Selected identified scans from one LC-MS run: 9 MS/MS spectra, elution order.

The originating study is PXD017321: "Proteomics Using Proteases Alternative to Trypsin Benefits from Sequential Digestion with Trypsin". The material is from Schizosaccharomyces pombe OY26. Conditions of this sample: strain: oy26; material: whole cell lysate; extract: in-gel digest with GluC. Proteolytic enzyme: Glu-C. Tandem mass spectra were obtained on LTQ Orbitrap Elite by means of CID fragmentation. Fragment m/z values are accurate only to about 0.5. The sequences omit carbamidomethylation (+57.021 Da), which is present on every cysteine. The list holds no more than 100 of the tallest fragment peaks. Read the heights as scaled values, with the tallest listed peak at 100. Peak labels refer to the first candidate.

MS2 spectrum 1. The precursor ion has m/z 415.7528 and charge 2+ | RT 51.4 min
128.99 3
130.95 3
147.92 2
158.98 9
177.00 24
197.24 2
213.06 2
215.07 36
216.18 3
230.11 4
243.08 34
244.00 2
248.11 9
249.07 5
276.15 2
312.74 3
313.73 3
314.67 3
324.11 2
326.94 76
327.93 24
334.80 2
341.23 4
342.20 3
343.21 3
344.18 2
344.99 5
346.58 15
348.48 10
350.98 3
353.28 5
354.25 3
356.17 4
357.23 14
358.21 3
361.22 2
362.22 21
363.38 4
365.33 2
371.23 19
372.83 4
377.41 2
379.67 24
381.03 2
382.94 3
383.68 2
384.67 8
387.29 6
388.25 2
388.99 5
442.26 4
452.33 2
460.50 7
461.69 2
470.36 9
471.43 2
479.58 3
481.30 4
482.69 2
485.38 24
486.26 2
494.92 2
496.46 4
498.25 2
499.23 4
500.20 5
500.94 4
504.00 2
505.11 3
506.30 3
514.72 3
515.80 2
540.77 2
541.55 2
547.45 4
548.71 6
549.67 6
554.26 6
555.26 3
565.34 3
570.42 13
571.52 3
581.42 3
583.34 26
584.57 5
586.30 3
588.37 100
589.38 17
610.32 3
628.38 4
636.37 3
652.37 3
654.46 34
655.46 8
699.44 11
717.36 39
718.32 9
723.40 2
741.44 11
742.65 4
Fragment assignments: y(2) (177.00), y(3) (248.11), y(4) (361.22), y(6) (588.37), y(7) (717.36), b(2) (243.08), b(3) (371.23), b(4) (470.36), b(5) (583.34), b(6) (654.46), b(7) (741.44), y(2)-H2O (158.98), y(3)-H2O (230.11), y(6)-H2O (570.42), y(7)-H2O (699.44), b(3)-H2O (353.28), b(4)-H2O (452.33), b(5)-H2O (565.34), b(6)-H2O (636.37), b(7)-H2O (723.40), a(2) (215.07), b(4) M+1 (471.43), y(6)-H2O M+1 (571.52), y(6) M+1 (589.38), b(6) M+1 (655.46), y(7) M+1 (718.32)
Likeliest peptide: IEKVLASA
Confidence in the match: 99%
Formula: C37H67N9O12 | Backbone bonds with an ion: 7 of 7 | Protein's organism: Schizosaccharomyces pombe

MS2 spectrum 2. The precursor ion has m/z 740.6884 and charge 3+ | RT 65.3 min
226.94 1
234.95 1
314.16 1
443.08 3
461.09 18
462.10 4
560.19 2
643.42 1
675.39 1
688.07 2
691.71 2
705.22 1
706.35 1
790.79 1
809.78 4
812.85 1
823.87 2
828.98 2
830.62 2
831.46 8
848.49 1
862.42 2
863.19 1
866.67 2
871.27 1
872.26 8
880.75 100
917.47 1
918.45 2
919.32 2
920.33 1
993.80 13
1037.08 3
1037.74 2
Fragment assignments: y(4) (461.09), b(17) 2+ (880.75), b(20) 2+ (1037.08), b(20) 3+ (691.71), y(4)-H2O (443.08), b(17)-NH3 2+ (872.26), b(19) 2+ or y(19)-H2O 2+ (993.80), y(4) M+1 (462.10)
Likeliest peptide: KSEKAVADLNDSSTDVVPESE
Confidence in the match: 90%
Formula: C91H150N24O40 | Backbone bonds with an ion: 2 of 20 | Protein's organism: Schizosaccharomyces pombe

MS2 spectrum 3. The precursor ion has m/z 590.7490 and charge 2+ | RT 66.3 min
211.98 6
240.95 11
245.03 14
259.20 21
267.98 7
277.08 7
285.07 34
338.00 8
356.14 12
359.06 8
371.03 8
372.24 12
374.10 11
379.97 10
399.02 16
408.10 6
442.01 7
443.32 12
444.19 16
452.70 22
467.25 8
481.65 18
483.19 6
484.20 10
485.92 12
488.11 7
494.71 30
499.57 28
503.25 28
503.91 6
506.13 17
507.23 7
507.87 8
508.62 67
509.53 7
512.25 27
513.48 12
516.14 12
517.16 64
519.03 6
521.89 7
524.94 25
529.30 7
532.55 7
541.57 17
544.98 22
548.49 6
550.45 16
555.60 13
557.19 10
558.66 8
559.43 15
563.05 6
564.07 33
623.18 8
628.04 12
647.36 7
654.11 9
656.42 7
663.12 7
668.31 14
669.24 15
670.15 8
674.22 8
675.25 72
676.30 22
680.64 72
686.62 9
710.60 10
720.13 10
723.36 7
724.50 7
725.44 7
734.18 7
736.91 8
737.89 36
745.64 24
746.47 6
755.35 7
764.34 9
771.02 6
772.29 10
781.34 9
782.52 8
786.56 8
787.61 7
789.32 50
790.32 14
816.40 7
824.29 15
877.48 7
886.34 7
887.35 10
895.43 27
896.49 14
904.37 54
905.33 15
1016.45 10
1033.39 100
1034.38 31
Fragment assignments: y(2) (277.08), y(4) (506.13), y(5) (669.24), b(4) (399.02), b(5) (512.25), b(6) (675.25), b(7) (789.32), b(8) (904.37), b(9) (1033.39), b(9) 2+ (517.16), y(3)-H2O (374.10), y(4)-H2O (488.11), b(7)-NH3 (772.29), b(8)-H2O (886.34), b(8)-NH3 (887.35), y(4) M+1 (507.23), y(5) M+1 (670.15), b(6) M+1 (676.30), b(7) M+1 (790.32), b(8) M+1 (905.33), b(9) M+1 (1034.38)
Likeliest peptide: GGFHIYNDEE
Confidence in the match: 99%
Formula: C52H69N13O19 | Backbone bonds with an ion: 6 of 9 | Protein's organism: Schizosaccharomyces pombe

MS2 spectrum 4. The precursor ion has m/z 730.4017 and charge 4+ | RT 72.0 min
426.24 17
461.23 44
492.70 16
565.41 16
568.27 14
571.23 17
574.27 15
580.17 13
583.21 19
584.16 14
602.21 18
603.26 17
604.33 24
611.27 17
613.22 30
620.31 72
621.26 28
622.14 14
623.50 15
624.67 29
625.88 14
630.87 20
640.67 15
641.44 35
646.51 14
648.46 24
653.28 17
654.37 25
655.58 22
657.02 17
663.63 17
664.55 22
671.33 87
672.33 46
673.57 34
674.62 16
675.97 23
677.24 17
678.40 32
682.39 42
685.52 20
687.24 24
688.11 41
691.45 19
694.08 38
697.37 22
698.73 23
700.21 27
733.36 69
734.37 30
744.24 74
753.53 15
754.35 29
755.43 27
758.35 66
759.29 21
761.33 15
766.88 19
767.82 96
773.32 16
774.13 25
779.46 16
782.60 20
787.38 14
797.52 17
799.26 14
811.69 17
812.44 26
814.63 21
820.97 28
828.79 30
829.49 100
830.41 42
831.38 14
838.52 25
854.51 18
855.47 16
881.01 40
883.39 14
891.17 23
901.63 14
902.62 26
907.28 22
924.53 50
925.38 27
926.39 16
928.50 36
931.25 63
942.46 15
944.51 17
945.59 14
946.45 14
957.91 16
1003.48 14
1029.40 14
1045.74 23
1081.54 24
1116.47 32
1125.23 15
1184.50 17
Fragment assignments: y(4) (461.23), y(5) (574.27), y(6) (671.33), y(7) (758.35), y(8) (829.49), y(9) (928.50), y(11) (1116.47), b(6) (620.31), b(7) (733.36), b(9) (944.51), b(15) 2+ (787.38), b(20) 2+ (1045.74), b(12) 2+ or b(18) 3+ (630.87), b(8)-H2O or y(8)-NH3 (812.44), b(6) M+1 (621.26), y(6) M+1 (672.33), b(7) M+1 (734.37), y(7) M+1 (759.29)
Likeliest peptide: KAASFDIPNKSTIISTKSTVASPIKANE
Confidence in the match: 99%
Formula: C128H216N34O43 | Backbone bonds with an ion: 11 of 27 | Protein's organism: Schizosaccharomyces pombe

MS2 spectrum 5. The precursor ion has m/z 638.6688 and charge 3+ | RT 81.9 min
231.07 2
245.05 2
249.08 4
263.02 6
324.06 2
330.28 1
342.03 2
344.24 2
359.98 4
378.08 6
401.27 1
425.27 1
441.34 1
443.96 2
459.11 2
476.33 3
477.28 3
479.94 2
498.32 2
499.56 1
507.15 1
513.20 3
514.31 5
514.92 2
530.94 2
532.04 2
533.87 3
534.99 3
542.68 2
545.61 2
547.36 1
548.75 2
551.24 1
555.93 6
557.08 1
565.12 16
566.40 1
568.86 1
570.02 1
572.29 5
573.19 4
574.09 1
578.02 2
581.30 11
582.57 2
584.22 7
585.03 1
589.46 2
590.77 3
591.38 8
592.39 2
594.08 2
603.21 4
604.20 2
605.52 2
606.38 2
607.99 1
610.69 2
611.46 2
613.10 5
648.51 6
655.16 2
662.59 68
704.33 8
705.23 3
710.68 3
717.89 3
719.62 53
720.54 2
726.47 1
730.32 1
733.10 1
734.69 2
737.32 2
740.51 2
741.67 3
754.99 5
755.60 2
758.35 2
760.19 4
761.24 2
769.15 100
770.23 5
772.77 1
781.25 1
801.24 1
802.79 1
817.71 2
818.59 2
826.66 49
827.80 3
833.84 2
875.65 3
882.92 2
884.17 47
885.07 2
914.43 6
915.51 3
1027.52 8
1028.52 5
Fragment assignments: y(2) (263.02), y(3) (378.08), y(4) (477.28), y(5) (591.38), b(5) (611.46), b(8) 2+ (476.33), b(9) 2+ (533.87), b(12) 2+ (662.59), b(13) 2+ (719.62), b(14) 2+ (769.15), b(15) 2+ (826.66), b(16) 2+ (884.17), y(5) M+1 (592.39)
Likeliest peptide: IDRILALRDTGVNVDDE
Confidence in the match: 99%
Formula: C80H136N24O30 | Backbone bonds with an ion: 8 of 16 | Protein's organism: Schizosaccharomyces pombe

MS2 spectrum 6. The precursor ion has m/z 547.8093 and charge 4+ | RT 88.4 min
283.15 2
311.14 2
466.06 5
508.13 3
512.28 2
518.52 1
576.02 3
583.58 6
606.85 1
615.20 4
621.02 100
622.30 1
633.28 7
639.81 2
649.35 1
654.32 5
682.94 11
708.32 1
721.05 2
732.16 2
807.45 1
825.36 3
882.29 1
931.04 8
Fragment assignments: y(11) 2+ (633.28), y(17) 3+ (621.02), b(9) (825.36), b(4)-H2O (311.14)
Likeliest peptide: AASVPNADVVVAAAKKCLYIK
Confidence in the match: 90%
Formula: C98H166N26O28S | Backbone bonds with an ion: 3 of 20 | Protein's organism: Schizosaccharomyces pombe

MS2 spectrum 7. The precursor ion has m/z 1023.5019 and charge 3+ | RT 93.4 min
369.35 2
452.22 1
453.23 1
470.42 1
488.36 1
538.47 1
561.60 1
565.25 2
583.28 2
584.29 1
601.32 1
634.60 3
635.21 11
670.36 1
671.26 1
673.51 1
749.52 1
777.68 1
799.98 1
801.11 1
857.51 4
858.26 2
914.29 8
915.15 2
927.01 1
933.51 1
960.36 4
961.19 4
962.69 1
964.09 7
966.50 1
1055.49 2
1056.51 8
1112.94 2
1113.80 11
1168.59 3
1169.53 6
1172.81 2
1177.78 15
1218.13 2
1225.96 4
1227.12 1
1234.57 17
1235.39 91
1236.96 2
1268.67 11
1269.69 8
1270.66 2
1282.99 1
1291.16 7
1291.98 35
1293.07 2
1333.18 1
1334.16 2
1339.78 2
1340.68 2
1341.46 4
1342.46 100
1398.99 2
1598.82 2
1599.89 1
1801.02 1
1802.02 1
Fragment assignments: y(13) (1268.67), y(13) 2+ (635.21), y(18) 2+ (857.51), y(19) 2+ (914.29), y(23) 2+ (1112.94), y(25) 2+ (1234.57), y(26) 2+ (1291.16), y(11)-H2O (1056.51), y(13) M+1 (1269.69)
Likeliest peptide: GDTITIDQDIAVIDTSAAPPEGGSAGPKKDE
Confidence in the match: 90%
Formula: C129H210N34O52 | Backbone bonds with an ion: 6 of 30 | Protein's organism: Schizosaccharomyces pombe

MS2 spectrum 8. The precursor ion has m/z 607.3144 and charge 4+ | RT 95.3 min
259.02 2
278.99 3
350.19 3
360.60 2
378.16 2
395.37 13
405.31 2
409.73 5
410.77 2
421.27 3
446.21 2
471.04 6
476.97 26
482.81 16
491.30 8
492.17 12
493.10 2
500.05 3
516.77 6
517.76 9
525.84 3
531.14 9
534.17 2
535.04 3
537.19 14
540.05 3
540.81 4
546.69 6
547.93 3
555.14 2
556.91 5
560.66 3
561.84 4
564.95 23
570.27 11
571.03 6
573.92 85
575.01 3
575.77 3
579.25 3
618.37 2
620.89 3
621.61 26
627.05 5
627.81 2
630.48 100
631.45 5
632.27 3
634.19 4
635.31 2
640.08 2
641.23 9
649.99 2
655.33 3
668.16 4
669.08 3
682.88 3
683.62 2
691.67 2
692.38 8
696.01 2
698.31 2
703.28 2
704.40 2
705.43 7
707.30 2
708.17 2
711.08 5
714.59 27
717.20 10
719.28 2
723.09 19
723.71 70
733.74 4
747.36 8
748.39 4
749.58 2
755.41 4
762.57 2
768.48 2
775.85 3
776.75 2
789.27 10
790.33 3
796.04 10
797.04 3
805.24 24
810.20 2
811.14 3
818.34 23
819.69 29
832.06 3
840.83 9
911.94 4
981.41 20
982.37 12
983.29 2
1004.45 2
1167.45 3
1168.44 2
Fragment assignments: y(4) (492.17), y(6) (692.38), y(7) (789.27), y(7) 2+ (395.37), y(10) 2+ (573.92), y(11) 2+ (630.48), y(12) 2+ (723.71), y(12) 3+ (482.81), y(13) 2+ (805.24), y(13) 3+ (537.19), y(14) 2+ (840.83), b(2) (278.99), b(5) (535.04), b(6) (634.19), b(7) (747.36), b(8) (818.34), b(9) (981.41), b(10) (1167.45), b(11) 2+ (641.23), b(13) 3+ (517.76), b(14) 2+ (819.69), y(10)-H2O 2+ (564.95), y(13)-H2O 2+ (796.04), y(4) M+1 (493.10), b(7) M+1 (748.39), y(7) M+1 (790.33), b(9) M+1 (982.37), b(10) M+1 (1168.44)
Likeliest peptide: YDGKAVLAYWLNRSPSISKEE
Confidence in the match: 99%
Formula: C110H168N28O34 | Backbone bonds with an ion: 12 of 20 | Protein's organism: Schizosaccharomyces pombe

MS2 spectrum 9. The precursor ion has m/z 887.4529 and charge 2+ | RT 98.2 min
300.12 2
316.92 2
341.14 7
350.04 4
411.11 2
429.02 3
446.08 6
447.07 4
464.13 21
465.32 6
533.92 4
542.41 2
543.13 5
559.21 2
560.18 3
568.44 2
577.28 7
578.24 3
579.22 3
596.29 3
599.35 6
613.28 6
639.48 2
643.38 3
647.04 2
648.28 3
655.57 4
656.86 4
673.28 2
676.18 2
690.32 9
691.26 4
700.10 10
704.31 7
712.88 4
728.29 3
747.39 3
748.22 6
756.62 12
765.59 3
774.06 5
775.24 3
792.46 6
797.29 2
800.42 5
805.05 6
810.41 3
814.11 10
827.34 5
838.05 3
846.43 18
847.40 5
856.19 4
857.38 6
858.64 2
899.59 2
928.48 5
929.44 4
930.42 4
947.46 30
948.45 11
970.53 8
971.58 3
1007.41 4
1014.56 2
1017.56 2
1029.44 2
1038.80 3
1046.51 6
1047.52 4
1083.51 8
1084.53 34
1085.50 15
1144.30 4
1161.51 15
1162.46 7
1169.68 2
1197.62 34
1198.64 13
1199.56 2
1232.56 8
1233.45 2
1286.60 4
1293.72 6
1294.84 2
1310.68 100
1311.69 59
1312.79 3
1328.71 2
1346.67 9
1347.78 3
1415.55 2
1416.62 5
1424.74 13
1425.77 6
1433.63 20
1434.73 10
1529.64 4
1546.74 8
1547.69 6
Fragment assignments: y(3) (350.04), y(4) (464.13), y(5) (577.28), y(6) (690.32), y(7) (846.43), y(8) (947.46), y(9) (1046.51), y(10) (1161.51), y(11) (1232.56), y(12) (1346.67), y(13) (1433.63), y(14) (1546.74), b(3) (341.14), b(6) (613.28), b(7) (728.29), b(8) (827.34), b(9) (928.48), b(10) (1084.53), b(11) (1197.62), b(12) (1310.68), b(13) (1424.74), b(14) 2+ (756.62), b(15) 2+ (814.11), y(4)-H2O (446.08), y(5)-H2O (559.21), y(5)-NH3 (560.18), y(6)-NH3 (673.28), y(9)-NH3 (1029.44), y(12)-H2O (1328.71), y(13)-H2O (1415.55), y(13)-NH3 (1416.62), b(4)-NH3 (411.11), b(6)-NH3 (596.29), b(8)-NH3 (810.41), b(12)-NH3 (1293.72), y(4) M+1 (465.32), y(5) M+1 (578.24), y(6) M+1 (691.26), y(7) M+1 (847.40), y(8) M+1 (948.45), y(9) M+1 (1047.52), b(10) M+1 (1085.50), y(10) M+1 (1162.46), b(11) M+1 (1198.64), y(11) M+1 (1233.45), b(12)-NH3 M+1 (1294.84), b(12) M+1 (1311.69), y(12) M+1 (1347.78), b(13) M+1 (1425.77), y(13) M+1 (1434.73), y(14) M+1 (1547.69)
Likeliest peptide: NIISNADVTRLINSDE
Confidence in the match: 99%
Formula: C73H124N22O29 | Backbone bonds with an ion: 14 of 15